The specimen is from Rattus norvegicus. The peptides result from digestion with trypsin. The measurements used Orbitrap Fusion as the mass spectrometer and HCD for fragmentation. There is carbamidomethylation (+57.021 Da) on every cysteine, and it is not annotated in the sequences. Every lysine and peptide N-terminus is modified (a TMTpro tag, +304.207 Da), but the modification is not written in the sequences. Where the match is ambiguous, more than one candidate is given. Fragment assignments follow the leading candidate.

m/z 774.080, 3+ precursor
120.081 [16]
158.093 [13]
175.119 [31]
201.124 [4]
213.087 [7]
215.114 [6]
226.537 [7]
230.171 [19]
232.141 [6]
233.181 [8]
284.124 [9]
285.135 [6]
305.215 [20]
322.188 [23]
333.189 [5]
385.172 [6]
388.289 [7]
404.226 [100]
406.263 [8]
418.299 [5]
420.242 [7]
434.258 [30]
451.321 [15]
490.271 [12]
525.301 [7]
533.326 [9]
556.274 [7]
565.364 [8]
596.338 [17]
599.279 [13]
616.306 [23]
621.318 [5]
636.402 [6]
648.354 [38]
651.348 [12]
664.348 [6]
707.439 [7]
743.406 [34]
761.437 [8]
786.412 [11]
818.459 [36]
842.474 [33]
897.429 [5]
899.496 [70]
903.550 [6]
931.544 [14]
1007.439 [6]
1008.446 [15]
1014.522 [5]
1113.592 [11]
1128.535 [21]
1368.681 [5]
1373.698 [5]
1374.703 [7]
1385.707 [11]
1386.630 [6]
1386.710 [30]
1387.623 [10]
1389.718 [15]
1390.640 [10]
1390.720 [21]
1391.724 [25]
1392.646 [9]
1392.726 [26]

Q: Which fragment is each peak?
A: 451.321 y1 +K; 565.364 y2 +N; 636.402 y3 +A; 707.439 y4 +A; 525.301 b2 +GY; 596.338 b3 +A; 743.406 b4 +F; 842.474 b5 +V; 490.271 b6++ +H; 120.081 Imm-F; 305.215 intact tag

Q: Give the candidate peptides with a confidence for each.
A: GYAFVHFETQEAANK
Match confidence: 99%

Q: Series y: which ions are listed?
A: y1, y2, y3 and y4.

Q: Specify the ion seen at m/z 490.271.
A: At m/z 490.271 the ion is b6++, which denotes the first 6 residues (GYAFVH), charge 2+.

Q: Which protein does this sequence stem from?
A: Polyadenylate-binding protein (Pabpc4, G3V9N0), residues 139 to 153 (shared; other genes: 1).